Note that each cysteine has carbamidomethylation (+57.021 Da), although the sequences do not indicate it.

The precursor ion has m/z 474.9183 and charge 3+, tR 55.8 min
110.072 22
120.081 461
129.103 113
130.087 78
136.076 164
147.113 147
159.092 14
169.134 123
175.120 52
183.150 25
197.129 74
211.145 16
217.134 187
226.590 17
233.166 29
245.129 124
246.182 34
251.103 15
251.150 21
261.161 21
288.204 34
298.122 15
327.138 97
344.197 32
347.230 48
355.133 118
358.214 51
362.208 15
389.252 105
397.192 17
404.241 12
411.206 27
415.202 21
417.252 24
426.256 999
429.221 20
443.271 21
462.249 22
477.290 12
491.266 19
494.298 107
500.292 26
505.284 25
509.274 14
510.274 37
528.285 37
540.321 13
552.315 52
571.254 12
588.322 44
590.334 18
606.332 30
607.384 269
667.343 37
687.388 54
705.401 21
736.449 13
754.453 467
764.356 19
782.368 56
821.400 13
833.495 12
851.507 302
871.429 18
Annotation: {"175.12": "y1 +R", "288.20": "y2 +I", "389.25": "y3 +T", "552.32": "y4 +Y", "667.34": "y5 +D", "782.37": "y6 +D", "211.15": "b2 +LP", "429.22": "b4 +MS", "528.29": "b5 +V", "871.43": "b8 +IDD", "764.36": "y6-18", "411.21": "b4-18", "510.27": "b5-18", "183.15": "a2", "500.29": "a5", "136.08": "imm. Y"}
Leading candidate: LPMSVIDDYTIR, probability 0.90
Elemental formula: C63H103N15O20S; Theoretical neutral mass: 1421.7225 Da; Intensity explained: 14%; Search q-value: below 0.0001; From protein: NAD(P)H-quinone oxidoreductase subunit I, chloroplastic (ndhI, P56755); Protein positions: 145-156; Measured neutral mass: 1421.733 Da; Order not shown by the fragments: L1-P2, M3-S4
Probably mixed in: VPFLFTVK/2 at m/z 475.79, with y1 147.11, b2 197.13, y2 246.18, b3 344.20, y3 347.23, y4 494.30, y5 607.38, b6 705.40, y6 754.45, y7 851.51

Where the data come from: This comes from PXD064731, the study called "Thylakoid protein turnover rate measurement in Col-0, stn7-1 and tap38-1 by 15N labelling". This sample is of Arabidopsis thaliana origin. Recorded for this sample: strain: Col-0; genotype: wild type; treatment: 15N metabolic labelling. Proteins were digested with trypsin. Run on Orbitrap Exploris 240, fragmented with HCD.